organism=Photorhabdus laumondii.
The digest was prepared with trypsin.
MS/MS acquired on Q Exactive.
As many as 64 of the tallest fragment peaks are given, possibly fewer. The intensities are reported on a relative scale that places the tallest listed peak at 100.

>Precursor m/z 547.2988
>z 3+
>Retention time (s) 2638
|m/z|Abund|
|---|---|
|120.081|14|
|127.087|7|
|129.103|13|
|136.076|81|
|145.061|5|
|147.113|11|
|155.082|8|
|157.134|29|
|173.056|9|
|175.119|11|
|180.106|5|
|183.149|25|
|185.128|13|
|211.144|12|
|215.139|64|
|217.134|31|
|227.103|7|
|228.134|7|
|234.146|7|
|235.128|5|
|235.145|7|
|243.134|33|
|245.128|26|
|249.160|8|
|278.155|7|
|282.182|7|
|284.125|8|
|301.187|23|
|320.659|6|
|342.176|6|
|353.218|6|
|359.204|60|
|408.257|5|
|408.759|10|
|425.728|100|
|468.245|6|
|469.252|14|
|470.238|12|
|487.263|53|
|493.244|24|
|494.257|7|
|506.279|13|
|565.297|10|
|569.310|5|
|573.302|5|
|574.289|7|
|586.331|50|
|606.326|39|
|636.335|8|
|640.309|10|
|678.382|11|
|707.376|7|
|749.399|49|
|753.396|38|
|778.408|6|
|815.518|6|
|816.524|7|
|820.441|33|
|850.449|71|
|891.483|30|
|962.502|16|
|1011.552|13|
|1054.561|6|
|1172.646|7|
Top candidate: ALGPEPIAAAYVQPSR (confident)
Modified residues: none
Elemental formula: C74H118N20O22
Monoisotopic mass: 1638.8730 Da
Mass error: +1.0 ppm
Share of listed intensity explained: 42%
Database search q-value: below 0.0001
Taxon: Photorhabdus laumondii
What each peak is: y1 +R (175.119), y3 +PS (359.204), y3^2+ (180.106), y4 +Q (487.263), y5 +V (586.331), y9 (962.502), y11 +PI (1172.646), b2 +AL (185.128), b5 +GPE (468.245), b6 +P (565.297), b7 +I (678.382), b11 (1054.561), y3-NH3 (342.176), y4-H2O (469.252), y4-NH3 (470.238), y4-H2O^2+ (235.128), y5-NH3 (569.310), a2 (157.134), precursor^2+ (820.441), internal GP-CO (127.087), internal GP (155.082), internal PI-CO (183.149), internal PI (211.144), internal PE (227.103), internal VQ (228.134), internal PIA (282.182), internal GPE (284.125), internal PIAA (353.218), imm Y (136.076)
Likely co-fragmented peptide: LEPFLSQMK, 2+, precursor 546.79. Ions: y1 (147.113), b2 (243.134), y2 (278.155), y4 (493.244), y5 (606.326), y6 (753.396), y7 (850.449)